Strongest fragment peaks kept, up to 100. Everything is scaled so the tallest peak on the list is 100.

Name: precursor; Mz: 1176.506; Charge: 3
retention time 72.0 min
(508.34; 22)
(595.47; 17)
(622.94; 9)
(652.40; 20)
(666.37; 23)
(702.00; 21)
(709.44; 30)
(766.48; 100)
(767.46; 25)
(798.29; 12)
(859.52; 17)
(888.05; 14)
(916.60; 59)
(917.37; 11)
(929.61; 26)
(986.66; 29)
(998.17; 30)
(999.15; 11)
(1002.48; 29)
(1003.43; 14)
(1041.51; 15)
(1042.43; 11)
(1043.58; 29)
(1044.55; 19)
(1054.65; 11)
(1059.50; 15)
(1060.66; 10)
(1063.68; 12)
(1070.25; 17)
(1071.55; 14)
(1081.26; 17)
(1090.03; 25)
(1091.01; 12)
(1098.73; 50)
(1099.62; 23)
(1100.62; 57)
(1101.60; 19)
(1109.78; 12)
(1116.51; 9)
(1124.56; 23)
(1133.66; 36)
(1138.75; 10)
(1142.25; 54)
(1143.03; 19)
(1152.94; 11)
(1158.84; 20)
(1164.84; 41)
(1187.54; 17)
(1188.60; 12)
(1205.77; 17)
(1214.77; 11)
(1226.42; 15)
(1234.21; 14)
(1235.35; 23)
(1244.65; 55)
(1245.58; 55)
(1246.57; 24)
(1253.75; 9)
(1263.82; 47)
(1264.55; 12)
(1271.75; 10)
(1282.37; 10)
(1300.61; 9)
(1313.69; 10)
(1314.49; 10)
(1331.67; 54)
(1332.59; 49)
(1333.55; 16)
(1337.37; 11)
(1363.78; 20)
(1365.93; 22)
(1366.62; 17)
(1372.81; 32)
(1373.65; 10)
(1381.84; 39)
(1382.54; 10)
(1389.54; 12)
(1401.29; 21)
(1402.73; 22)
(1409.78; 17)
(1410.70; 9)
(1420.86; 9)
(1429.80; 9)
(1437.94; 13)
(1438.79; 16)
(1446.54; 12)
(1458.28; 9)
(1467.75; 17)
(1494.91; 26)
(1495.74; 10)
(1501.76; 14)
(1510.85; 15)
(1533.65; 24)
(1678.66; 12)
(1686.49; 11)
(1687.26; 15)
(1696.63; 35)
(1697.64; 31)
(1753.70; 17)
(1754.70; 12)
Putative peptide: GGSGGSHGGGSGFGGESGGSYGGGEEASGSGGGYGGGSGK(+304.21) [high]
PTMs: a TMTpro tag on K40
Chemical formula: C135[13C]7H208N44[15N]2O60
Calculated monoisotopic mass: 3526.4814 Da
Matched intensity: 64%
Bond coverage: 28 of 39
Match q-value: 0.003
Precursor neutral mass: 3526.496 Da
Order not fixed by the main ion series: G1-H7, G10-S11, G24-E26, G39-K40
Peak annotations: {"508.34": "y2", "595.47": "y3", "652.40": "y4", "709.44": "y5", "766.48": "y6", "929.61": "y7", "986.66": "y8", "1043.58": "y9", "1100.62": "y10", "1187.54": "y11", "1244.65": "y12", "1331.67": "y13", "1402.73": "y14", "702.00": "y14 2+", "859.52": "y17 2+", "888.05": "y18 2+", "916.60": "y19 2+", "998.17": "y20 2+", "1070.25": "y22 2+", "1098.73": "y23 2+", "1142.25": "y24 2+", "1235.35": "y26 2+", "1263.82": "y27 2+", "1337.37": "y28 2+", "1365.93": "y29 2+", "1437.94": "y31 2+", "1494.91": "y33 2+", "798.29": "b11", "1002.48": "b13", "1059.50": "b14", "1116.51": "b15", "1389.54": "b18", "1446.54": "b19", "1533.65": "b20", "1696.63": "b21", "1753.70": "b22", "1063.68": "b26 2+", "1214.77": "b30 2+", "1271.75": "b32 2+", "1381.84": "b34 2+", "1438.79": "b36 2+", "1510.85": "b38 2+", "1313.69": "y13-H2O", "1678.66": "b21-H2O", "1234.21": "b31-H2O 2+", "1372.81": "b34-H2O 2+", "1501.76": "b38-H2O 2+", "1041.51": "y21 2+ or b14-H2O", "1003.43": "b13 isotope", "1044.55": "y9 isotope", "1060.66": "b14 isotope", "1101.60": "y10 isotope", "1188.60": "y11 isotope", "1314.49": "y13-H2O isotope", "1697.64": "b21 isotope", "1754.70": "b22 isotope"}

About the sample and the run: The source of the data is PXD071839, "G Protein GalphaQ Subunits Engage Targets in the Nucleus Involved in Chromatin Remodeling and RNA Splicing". The sample comes from Homo sapiens. Conditions of this sample: strain: HEK293A; material: cells; extract: streptavidin pulldown of biotinylated proteins; multiplexed conditions: Galphaq(Q209L)-TurboID, Galphaq(wild type)-TurboID, TurboID-CaaX control. Enzymatic digestion was performed using trypsin. Instrument used: Orbitrap Fusion. Fragmentation used: CID. Fragments were measured at unit resolution, so match them within 0.5 m/z.